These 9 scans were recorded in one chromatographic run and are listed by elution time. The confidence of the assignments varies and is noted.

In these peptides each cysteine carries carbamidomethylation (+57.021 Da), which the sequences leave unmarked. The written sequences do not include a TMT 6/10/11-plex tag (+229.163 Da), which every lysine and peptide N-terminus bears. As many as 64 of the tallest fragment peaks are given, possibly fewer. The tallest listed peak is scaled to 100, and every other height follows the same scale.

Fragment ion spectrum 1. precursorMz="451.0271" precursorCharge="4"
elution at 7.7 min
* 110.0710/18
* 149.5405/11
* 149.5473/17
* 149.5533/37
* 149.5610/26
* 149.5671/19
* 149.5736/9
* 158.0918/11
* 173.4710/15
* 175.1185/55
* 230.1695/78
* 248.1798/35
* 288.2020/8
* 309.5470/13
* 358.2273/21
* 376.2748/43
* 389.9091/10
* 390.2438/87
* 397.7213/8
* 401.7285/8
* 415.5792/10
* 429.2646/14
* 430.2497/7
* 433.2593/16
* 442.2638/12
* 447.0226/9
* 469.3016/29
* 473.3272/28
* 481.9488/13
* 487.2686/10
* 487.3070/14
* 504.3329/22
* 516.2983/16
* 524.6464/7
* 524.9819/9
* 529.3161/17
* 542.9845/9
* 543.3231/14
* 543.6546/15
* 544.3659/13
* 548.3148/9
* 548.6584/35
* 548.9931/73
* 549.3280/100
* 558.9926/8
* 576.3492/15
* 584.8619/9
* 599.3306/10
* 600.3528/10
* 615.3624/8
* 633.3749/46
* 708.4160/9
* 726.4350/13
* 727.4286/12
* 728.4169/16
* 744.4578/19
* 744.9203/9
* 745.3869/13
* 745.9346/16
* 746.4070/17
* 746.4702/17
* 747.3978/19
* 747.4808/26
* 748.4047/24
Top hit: RPNKVDEQK (0.75)
Fragment annotation: 230.17 tag ion, 376.27 y1, 390.24 b6+++, 433.26 b7+++, 469.30 b4-NH3++, 487.31 y2-NH3, 504.33 y2, 576.35 b6-NH3++, 584.86 b6++, 615.36 y3-H2O, 633.37 y3, 708.42 y8++, 748.40 y4

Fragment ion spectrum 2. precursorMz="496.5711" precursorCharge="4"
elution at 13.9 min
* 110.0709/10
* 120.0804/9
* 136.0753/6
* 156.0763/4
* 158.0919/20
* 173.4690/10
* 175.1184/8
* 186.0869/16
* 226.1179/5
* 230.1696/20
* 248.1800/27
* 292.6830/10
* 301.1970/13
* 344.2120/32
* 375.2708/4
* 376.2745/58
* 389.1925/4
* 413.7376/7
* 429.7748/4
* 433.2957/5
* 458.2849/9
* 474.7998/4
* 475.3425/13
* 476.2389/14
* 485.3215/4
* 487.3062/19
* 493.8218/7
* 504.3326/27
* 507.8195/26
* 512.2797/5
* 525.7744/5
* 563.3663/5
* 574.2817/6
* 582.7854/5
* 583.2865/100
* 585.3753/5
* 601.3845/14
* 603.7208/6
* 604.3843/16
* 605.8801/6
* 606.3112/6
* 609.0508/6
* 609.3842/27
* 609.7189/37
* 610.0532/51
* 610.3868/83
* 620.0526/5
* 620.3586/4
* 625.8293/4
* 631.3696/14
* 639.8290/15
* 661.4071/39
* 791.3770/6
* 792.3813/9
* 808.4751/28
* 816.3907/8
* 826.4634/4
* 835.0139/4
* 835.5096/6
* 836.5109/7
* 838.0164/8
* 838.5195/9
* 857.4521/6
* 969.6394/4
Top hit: AKAEGVPVQLKR (0.30)
Fragment annotation: 158.09 y1-NH3, 175.12 y1, 230.17 tag ion, 429.77 b4++, 458.28 b5++, 485.32 y6++, 507.82 b6++, 563.37 y8++, 603.72 b11+++, 605.88 b8++, 969.64 y6

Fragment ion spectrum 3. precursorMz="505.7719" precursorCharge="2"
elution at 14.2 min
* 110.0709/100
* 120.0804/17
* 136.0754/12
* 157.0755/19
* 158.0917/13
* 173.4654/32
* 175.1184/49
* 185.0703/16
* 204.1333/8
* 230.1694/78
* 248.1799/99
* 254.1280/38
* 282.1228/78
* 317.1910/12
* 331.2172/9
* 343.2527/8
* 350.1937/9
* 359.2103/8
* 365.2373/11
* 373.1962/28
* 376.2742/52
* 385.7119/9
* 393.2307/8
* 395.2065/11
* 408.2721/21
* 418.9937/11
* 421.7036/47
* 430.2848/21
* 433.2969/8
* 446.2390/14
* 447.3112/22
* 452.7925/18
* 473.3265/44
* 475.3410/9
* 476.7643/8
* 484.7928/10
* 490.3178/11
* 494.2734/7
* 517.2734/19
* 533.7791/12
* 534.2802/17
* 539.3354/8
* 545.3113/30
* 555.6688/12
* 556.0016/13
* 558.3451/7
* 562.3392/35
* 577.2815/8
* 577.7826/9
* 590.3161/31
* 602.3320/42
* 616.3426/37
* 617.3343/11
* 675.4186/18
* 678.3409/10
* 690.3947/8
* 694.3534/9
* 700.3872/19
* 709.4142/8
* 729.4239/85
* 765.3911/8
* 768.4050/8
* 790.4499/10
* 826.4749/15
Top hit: unknown

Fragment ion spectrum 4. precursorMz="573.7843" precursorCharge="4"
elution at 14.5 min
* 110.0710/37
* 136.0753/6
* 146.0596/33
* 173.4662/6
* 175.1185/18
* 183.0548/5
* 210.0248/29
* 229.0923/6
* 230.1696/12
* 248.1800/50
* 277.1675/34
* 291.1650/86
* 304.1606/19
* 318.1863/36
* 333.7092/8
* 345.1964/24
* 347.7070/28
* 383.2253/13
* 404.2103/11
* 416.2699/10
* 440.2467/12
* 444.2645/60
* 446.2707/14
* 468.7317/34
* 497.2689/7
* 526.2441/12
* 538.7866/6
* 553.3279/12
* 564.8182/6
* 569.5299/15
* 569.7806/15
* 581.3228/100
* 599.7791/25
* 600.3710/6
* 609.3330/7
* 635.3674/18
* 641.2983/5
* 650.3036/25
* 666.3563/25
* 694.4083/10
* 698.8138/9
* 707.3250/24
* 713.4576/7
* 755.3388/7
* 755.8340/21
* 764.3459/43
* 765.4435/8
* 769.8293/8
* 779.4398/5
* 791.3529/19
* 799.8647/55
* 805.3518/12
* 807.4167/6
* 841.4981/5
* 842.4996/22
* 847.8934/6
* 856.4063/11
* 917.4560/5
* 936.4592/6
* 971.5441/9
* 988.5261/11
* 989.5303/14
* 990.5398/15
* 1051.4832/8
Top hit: unknown

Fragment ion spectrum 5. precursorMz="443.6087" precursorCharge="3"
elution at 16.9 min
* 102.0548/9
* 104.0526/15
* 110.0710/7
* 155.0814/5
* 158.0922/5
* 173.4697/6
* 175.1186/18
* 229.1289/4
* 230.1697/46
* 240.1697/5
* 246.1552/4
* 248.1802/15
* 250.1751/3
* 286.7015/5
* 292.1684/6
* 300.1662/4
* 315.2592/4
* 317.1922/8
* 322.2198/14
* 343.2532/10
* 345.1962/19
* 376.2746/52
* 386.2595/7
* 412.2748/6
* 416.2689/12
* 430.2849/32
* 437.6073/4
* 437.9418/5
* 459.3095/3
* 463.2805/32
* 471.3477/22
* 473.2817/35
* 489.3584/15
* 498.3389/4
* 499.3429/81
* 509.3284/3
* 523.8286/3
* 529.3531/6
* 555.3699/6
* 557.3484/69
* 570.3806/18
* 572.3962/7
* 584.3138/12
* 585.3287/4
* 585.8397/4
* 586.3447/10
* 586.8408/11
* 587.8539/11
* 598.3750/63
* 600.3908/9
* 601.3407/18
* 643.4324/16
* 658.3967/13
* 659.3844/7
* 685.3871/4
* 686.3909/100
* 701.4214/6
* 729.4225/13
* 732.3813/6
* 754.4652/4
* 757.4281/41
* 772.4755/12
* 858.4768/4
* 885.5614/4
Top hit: unassigned
Part of the spectrum fits: LSPAMQGVAAR, charge 3, m/z 443.92; its peaks: 175.12 y1, 246.16 y2, 317.19 y3, 430.28 b2, 473.28 y5, 598.38 b4, 601.34 y6, 732.38 y7

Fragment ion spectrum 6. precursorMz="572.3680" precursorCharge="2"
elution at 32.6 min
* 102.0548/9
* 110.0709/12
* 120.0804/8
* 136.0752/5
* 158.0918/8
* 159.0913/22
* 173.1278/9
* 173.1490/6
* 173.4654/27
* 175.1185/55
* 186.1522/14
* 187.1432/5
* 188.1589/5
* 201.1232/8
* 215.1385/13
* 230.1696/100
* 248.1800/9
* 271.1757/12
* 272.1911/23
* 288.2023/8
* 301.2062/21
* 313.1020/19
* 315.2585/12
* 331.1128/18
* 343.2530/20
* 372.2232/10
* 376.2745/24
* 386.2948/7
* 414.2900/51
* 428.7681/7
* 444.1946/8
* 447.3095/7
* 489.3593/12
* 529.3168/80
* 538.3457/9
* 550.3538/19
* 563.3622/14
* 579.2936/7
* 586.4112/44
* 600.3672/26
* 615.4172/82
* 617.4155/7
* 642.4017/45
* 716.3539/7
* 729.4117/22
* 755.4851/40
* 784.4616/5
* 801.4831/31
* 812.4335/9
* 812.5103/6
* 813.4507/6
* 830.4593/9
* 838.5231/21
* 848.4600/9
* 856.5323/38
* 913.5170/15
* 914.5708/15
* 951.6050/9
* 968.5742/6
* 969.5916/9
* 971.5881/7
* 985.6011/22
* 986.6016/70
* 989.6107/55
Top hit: LADLLTLR (0.95)
Calculated monoisotopic mass: 1142.7226 Da; Cleavages seen: 7 of 7; Source protein: Uncharacterized protein (CTHT_0061880, G0SFF7)
Fragment annotation: 158.09 y1-NH3, 175.12 y1, 187.14 LT-CO internal, 215.14 LT internal, 230.17 tag ion, 271.18 y2-NH3, 288.20 y2, 315.26 a1, 343.25 b1, 372.22 y3-NH3, 386.29 a2, 414.29 b2, 529.32 b3, 563.36 precursor-H2O++, 615.42 y5, 642.40 b4, 755.49 b5, 784.46 y7-NH3, 801.48 y7, 838.52 b6-H2O, 856.53 b6, 951.61 b7-H2O

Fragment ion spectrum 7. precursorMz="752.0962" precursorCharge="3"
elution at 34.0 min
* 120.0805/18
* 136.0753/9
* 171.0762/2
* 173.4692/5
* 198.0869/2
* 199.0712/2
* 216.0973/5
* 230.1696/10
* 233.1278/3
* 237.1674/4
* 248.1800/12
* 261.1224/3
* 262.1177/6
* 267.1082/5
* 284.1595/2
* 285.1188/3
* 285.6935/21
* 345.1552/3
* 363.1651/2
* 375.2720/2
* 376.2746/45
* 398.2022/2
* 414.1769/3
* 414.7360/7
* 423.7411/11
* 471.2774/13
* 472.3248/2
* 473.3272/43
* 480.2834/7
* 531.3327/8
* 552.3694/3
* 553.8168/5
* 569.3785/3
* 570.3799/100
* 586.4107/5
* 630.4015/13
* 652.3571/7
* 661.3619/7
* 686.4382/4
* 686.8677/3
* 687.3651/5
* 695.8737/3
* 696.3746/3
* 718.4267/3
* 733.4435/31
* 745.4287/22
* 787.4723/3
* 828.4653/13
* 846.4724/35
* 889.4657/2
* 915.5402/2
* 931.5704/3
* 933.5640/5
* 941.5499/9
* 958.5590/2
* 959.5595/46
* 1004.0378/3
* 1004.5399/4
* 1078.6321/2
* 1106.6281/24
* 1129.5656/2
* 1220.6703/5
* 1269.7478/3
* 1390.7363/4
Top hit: none found

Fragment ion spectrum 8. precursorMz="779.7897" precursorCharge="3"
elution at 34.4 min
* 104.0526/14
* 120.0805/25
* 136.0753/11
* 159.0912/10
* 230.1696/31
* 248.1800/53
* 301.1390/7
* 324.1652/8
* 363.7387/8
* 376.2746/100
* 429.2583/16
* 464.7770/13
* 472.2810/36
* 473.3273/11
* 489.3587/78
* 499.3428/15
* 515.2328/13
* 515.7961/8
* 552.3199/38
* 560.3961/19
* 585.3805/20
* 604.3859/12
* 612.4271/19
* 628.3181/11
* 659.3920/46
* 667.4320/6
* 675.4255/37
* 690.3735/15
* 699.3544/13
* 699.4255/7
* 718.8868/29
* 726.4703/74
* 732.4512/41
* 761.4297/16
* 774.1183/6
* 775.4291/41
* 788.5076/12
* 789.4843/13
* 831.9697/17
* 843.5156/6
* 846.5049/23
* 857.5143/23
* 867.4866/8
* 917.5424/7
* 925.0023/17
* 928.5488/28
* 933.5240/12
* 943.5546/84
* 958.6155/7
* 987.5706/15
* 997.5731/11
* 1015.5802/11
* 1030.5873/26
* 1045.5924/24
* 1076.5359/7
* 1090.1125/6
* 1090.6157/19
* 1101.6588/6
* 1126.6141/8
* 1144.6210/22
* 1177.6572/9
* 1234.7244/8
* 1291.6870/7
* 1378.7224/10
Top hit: not identified

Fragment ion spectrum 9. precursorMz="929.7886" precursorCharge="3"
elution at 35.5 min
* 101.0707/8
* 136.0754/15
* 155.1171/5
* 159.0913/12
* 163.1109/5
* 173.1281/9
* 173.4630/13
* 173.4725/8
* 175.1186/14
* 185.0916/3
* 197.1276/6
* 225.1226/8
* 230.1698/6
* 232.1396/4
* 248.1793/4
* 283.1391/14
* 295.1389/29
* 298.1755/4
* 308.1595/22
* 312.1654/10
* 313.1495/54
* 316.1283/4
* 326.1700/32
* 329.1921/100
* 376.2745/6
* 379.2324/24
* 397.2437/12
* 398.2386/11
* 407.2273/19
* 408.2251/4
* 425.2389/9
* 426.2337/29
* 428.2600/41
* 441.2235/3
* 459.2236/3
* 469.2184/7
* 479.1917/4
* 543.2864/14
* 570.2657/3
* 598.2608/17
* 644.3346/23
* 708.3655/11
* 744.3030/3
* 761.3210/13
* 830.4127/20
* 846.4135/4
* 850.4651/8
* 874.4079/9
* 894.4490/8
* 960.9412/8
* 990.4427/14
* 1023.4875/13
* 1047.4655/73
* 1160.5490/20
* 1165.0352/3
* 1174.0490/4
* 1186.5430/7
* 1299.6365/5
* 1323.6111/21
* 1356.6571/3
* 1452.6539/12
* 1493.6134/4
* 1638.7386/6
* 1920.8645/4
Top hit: not identified

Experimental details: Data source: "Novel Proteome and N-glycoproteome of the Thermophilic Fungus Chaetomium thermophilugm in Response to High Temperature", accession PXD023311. Source species: Thermochaetoides thermophila. Sample details: strain: CGMCC 3.17990; material: mycelium; medium: CCM medium; time: 3 days growth; temperature: 30, 50 and 55 °C mixed in one TMT set; fraction: 8. The protease used was trypsin. Which instrument and fragmentation? Q Exactive Plus and HCD.